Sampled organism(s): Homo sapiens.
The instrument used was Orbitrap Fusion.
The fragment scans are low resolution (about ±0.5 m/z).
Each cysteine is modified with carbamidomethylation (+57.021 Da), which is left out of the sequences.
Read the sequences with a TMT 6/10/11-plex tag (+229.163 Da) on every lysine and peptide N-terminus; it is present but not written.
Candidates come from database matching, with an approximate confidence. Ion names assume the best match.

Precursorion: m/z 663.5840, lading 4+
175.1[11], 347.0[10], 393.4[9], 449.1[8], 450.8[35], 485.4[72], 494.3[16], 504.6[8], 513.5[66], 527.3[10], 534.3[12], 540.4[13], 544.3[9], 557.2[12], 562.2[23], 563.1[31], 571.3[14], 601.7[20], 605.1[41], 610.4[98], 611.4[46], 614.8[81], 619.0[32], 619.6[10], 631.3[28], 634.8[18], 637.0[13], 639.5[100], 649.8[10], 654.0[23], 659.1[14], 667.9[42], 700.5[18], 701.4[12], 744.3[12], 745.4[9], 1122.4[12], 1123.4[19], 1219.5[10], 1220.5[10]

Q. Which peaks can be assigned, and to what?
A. y1 175.1, b3(2+) 393.4, b4(2+) 450.8, b5-H3PO4(2+) 485.4, y9-H3PO4(2+) 513.5, y9(2+) or b7-H3PO4(2+) 562.2, y4 563.1, y10-H2O(2+) 601.7, y11-H3PO4(2+) or y10(2+) 610.4, b8-H3PO4(2+) 619.0, parent-H3PO4(4+) 639.5, b8(2+) or b9-H3PO4(2+) 667.9, y5 700.5, y13(2+) 744.3, y10-H3PO4 1122.4, y9 1123.4, y11-H3PO4 1219.5, y10 1220.5

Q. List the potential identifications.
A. TPKDS(ph)PGIPPS(ph)ANAHQLFR
Match confidence: firm, 98%

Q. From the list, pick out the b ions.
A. b3 and b4.